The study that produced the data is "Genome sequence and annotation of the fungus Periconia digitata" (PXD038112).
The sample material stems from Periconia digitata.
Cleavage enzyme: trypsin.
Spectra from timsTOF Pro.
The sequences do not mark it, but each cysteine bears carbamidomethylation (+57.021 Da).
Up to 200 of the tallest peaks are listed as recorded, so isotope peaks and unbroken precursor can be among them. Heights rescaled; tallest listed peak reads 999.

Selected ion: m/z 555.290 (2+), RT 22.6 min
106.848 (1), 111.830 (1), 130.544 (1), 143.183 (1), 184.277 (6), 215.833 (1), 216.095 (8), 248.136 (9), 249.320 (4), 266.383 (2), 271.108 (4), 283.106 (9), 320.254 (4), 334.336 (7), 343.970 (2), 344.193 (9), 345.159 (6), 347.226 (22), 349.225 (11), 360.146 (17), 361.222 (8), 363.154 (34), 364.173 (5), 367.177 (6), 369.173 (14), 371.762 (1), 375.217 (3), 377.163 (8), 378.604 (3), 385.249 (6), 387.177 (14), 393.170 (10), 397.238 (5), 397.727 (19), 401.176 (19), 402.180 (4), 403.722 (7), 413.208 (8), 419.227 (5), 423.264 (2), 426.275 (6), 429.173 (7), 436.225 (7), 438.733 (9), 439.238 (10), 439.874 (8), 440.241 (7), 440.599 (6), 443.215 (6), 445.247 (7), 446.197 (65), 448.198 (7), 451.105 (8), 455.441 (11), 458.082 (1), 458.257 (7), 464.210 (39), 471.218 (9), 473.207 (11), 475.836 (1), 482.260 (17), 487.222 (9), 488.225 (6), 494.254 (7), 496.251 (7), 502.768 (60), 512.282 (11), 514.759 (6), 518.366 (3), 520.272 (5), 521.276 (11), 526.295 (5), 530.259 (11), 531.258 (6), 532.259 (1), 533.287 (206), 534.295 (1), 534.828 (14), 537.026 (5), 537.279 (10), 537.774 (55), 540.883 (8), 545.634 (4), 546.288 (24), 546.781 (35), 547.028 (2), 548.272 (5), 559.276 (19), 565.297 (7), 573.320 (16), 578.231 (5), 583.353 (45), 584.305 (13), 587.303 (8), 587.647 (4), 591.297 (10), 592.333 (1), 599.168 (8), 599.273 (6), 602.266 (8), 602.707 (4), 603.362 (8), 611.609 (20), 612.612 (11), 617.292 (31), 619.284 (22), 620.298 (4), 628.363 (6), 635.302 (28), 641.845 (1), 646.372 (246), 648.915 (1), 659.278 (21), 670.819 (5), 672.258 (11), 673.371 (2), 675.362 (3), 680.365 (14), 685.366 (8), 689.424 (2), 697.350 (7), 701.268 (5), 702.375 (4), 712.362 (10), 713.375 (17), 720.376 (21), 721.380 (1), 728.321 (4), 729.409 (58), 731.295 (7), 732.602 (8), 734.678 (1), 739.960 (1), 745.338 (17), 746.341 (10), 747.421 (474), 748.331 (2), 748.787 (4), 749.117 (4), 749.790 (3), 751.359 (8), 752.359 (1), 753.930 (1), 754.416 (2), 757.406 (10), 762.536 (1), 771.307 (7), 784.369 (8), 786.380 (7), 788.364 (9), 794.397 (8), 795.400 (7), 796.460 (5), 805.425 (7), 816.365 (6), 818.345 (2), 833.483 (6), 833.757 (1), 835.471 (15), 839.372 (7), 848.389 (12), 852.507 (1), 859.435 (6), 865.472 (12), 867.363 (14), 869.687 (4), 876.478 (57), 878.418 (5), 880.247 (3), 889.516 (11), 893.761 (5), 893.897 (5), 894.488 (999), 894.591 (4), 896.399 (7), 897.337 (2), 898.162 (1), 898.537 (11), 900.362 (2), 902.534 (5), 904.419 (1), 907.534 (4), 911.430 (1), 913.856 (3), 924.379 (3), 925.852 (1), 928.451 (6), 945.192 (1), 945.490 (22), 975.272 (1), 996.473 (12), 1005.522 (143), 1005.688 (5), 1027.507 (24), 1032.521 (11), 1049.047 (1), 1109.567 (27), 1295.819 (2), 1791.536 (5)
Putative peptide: SQFTIGESIK (confident, 99%)
PTMs: none | Cleavages seen: 5 of 9 | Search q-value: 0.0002 | Source protein: hydroxyacylglutathione hydrolase (PDIGIT_LOCUS14263, A0A9W4XRM1) | Location: 151-160 | Taxon: Periconia digitata | Precursor neutral mass: 1108.565 Da | Order taken from the database: S1-Q2, G6-E7, S8-K10
Peak identities: 894.488 y8, 747.421 y7, 646.372 y6, 533.287 y5, 1005.522 y9-NH3, 446.197 b4-H2O, 502.768 y9-H2O++, 729.409 y7-H2O, 876.478 y8-H2O, 464.210 b4, 546.781 parent-NH3++, 617.292 b6-NH3, 546.288 parent-H2O++, 347.226 y3, 745.338 b7-H2O, 746.341 b7-H2O M+1, 439.238 y8-NH3++, 216.095 b2, 458.257 y4-H2O, 628.363 y6-H2O, 419.227 int(FTIG), 534.295 y5 M+1